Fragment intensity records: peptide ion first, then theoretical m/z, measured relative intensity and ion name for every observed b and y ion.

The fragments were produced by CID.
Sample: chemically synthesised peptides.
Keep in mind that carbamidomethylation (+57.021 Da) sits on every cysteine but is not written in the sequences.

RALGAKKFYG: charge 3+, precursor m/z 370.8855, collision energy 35
171.118=3 b3 2+
199.629=6 b4 2+
228.146=22 b2
235.148=2 b5 2+
239.103=34 y2
257.637=6 y4 2+
299.195=6 b6 2+
321.684=35 y5 2+
341.230=38 b3
357.203=29 y6 2+
363.243=30 b7 2+
386.171=26 y3
398.251=71 b4
436.777=100 b8 2+
442.255=19 y8 2+
469.288=55 b5
477.774=6 y9 2+
514.266=40 y4
518.309=34 b9 2+
597.383=21 b6
642.361=22 y5
713.398=2 y6
725.478=2 b7
770.420=6 y7

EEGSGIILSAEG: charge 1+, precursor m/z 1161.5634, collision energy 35
476.235=2 y5
573.251=5 b6
589.319=11 y6
686.336=19 b7
759.425=3 y8
799.420=33 b8
846.457=3 y9
886.452=20 b9
903.478=17 y10
957.489=47 b10
1032.521=3 y11
1086.531=100 b11

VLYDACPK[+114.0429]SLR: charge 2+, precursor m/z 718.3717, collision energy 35
213.160=3 b2
288.203=3 y2
357.716=4 y5 2+
375.235=15 y3
376.223=5 b3
437.732=3 y6 2+
473.250=13 y7 2+
491.250=14 b4
530.764=6 y8 2+
531.258=3 b8 2+
562.287=10 b5
612.296=100 y9 2+
617.373=5 y4
631.316=4 b10 2+
668.838=23 y10 2+
714.426=15 y5
874.456=43 y6
945.493=21 y7
1060.520=26 y8
1061.508=13 b8
1148.541=2 b9
1223.584=19 y9
1261.625=3 b10

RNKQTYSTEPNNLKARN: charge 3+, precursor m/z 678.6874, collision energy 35
271.151=4 b2
289.162=4 y2
314.680=1 b5 2+
358.214=4 y6 2+
360.199=12 y3
396.212=3 b6 2+
399.246=5 b3
415.236=4 y7 2+
439.728=1 b7 2+
463.762=100 y8 2+
488.294=23 y4
490.251=2 b8 2+
527.305=9 b4
528.283=12 y9 2+
554.773=28 b9 2+
578.807=5 y10 2+
601.378=15 y5
603.299=6 b10 2+
622.323=3 y11 2+
628.353=7 b5
660.321=13 b11 2+
703.855=4 y12 2+
715.421=12 y6
717.342=10 b12 2+
754.379=3 y13 2+
773.884=14 b13 2+
791.416=11 b6
818.408=1 y14 2+
829.464=8 y7
837.932=14 b14 2+
873.450=8 b15 2+
878.448=7 b7
882.455=2 y15 2+
926.517=97 y8
939.477=5 y16 2+
951.501=2 b16 2+
979.496=8 b8
1055.559=8 y9
1108.538=72 b9
1156.607=4 y10
1243.639=5 y11

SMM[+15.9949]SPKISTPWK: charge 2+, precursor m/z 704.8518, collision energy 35
333.192=15 y2
366.115=8 b3
430.245=85 y3
478.782=15 y8 2+
522.298=15 y9 2+
531.293=15 y4
595.816=100 y10 2+
618.325=62 y5
631.799=15 b11 2+
661.336=38 y11 2+
678.295=23 b6
731.409=23 y6
791.379=23 b7
859.504=8 y7
878.411=15 b8
956.556=92 y8
979.459=69 b9
1043.588=54 y9
1190.624=15 y10
1262.591=31 b11

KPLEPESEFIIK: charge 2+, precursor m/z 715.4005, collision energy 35
226.155=4 b2
260.197=8 y2
339.239=3 b3
373.281=2 y3
468.282=17 b4
481.763=3 y8 2+
520.349=14 y4
529.264=3 b9 2+
585.806=4 b10 2+
642.348=3 b11 2+
649.392=1 y5
651.353=47 y11 2+
694.377=4 b6
736.424=6 y6
865.467=1 y7
910.452=11 b8
962.519=100 y8
1057.520=13 b9
1091.562=37 y9
1170.604=34 b10
1204.646=26 y10
1283.688=22 b11
1301.699=24 y11

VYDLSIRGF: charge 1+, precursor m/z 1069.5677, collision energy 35
378.166=4 b3
379.209=2 y3
492.293=2 y4
578.282=2 b5
579.325=3 y5
691.366=2 b6
692.409=100 y6
807.436=5 y7
847.467=19 b7
904.489=11 b8

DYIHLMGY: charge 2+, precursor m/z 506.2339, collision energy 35
182.081=25 y1
239.103=51 y2
279.098=16 b2
370.143=7 y3
392.182=4 b3
415.697=4 b7 2+
448.720=4 y7 2+
483.227=25 y4
529.241=10 b4
620.286=14 y5
642.325=16 b5
733.370=51 y6
773.365=100 b6
830.387=39 b7

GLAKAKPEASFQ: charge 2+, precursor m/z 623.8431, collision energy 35
242.150=7 b3
285.192=1 b6 2+
294.145=20 y2
370.245=15 b4
381.177=4 y3
398.240=2 b8 2+
403.706=2 y7 2+
433.758=7 b9 2+
439.224=2 y8 2+
441.282=41 b5
452.214=7 y4
477.274=12 b10 2+
503.272=50 y9 2+
538.790=40 y10 2+
550.809=77 b11 2+
569.377=41 b6
581.257=3 y5
595.332=27 y11 2+
666.430=2 b7
678.309=82 y6
795.472=14 b8
806.404=33 y7
866.509=28 b9
877.441=67 y8
953.541=32 b10
1005.536=10 y9
1076.573=7 y10
1100.610=100 b11